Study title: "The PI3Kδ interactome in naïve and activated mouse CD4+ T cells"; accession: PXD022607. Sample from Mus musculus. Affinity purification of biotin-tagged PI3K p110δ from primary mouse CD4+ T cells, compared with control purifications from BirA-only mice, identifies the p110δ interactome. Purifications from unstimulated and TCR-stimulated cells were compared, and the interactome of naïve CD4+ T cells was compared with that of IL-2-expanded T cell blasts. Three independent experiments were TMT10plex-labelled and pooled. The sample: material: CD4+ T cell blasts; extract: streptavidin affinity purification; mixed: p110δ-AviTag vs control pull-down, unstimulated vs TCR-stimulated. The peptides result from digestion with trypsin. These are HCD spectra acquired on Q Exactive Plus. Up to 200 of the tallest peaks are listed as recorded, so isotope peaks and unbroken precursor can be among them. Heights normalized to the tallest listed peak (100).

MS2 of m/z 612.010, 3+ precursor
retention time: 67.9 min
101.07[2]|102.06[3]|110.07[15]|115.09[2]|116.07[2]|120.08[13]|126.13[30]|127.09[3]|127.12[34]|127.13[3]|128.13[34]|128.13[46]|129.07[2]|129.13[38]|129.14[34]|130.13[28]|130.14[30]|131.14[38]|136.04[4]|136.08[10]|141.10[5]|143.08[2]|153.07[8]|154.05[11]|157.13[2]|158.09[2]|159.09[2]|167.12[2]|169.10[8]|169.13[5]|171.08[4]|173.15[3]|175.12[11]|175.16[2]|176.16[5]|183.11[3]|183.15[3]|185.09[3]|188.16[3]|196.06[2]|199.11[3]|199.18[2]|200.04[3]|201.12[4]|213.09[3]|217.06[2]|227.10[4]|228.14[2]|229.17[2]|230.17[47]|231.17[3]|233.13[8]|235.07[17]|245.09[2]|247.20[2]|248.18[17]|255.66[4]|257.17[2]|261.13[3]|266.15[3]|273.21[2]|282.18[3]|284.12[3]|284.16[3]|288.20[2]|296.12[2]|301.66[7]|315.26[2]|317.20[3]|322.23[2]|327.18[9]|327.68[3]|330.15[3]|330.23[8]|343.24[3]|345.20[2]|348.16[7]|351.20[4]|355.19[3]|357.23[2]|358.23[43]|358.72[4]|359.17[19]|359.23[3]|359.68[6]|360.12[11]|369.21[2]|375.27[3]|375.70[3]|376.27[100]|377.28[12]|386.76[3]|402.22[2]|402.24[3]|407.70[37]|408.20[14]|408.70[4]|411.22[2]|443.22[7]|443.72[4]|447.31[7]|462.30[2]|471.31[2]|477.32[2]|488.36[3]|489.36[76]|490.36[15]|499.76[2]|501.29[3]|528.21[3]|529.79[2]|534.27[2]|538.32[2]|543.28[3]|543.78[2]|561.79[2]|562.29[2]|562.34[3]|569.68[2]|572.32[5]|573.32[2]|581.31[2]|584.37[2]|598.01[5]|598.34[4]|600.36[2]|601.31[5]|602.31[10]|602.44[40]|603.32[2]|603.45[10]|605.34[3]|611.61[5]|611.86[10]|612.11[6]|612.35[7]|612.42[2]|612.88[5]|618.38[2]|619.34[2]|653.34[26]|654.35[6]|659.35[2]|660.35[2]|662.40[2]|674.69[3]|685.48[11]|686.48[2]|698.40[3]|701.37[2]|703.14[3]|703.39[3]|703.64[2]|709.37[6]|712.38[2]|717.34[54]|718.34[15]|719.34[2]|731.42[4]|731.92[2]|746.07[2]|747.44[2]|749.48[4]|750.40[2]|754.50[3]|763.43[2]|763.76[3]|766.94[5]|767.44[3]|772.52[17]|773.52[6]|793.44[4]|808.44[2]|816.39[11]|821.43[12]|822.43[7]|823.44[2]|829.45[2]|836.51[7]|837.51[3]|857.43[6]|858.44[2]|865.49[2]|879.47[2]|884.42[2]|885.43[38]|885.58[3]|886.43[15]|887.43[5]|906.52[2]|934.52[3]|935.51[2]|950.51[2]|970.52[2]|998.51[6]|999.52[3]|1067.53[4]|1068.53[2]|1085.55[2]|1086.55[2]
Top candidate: (+229.16)-QPM(+15.99)DPALSM(+15.99)LIK(+229.16), probability 99%
Mods: a TMT 6/10/11-plex tag on the N-terminus, oxidation on M3, oxidation on M9 and a TMT 6/10/11-plex tag on K12 | Formula: C75[13C]8H142N16[15N]2O23S2 | Calculated mass: 1833.0146 Da | Share of listed intensity explained: 67% | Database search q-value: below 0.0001
Annotated peaks:
101.07: Imm-Q
126.13: reporter
127.12: reporter
127.13: reporter
128.13: reporter
128.13: reporter
129.13: reporter
129.14: reporter
130.13: reporter
130.14: reporter
131.14: reporter
141.10: internal-PA-CO
169.10: internal-PA
183.11: internal-LS-H2O
185.09: internal-DP-CO
201.12: internal-LS
213.09: internal-DP
217.06: internal-SM(+15.99)-H2O
230.17: cleaved tag
231.17: cleaved tag 13C
233.13: internal-M(+15.99)L-CO
235.07: internal-SM(+15.99)
245.09: internal-PM(+15.99)
261.13: internal-M(+15.99)L
282.18: internal-PAL
284.12: internal-DPA
330.15: internal-LSM(+15.99)-H2O
330.23: a1
348.16: internal-LSM(+15.99)
358.23: b1
359.23: b1 13C
360.12: internal-PM(+15.99)D
369.21: internal-PALS
376.27: y1
377.28: y1 13C
489.36: y2
490.36: y2 13C
528.21: internal-PM(+15.99)DPA
538.32: b3-CH4SO
602.31: b3
602.44: y3
603.32: b3 13C
603.45: y3 13C
653.34: b4-CH4SO
654.35: b4-CH4SO 13C
685.48: y4-CH4SO
686.48: y4-CH4SO 13C
717.34: b4
718.34: b4 13C
749.48: y4
750.40: b5-CH4SO
772.52: y5-CH4SO
773.52: y5-CH4SO 13C
821.43: b6-CH4SO
822.43: b6-CH4SO 13C
823.44: b6-CH4SO 13C2
836.51: y5
837.51: y5 13C
857.43: a6
858.44: a6 13C
885.43: b6
886.43: b6 13C
887.43: b6 13C2
934.52: b7-CH4SO
970.52: a7
998.51: b7
999.52: b7 13C
1067.53: b8-H2O
1068.53: b8-H2O 13C
1085.55: b8
1086.55: b8 13C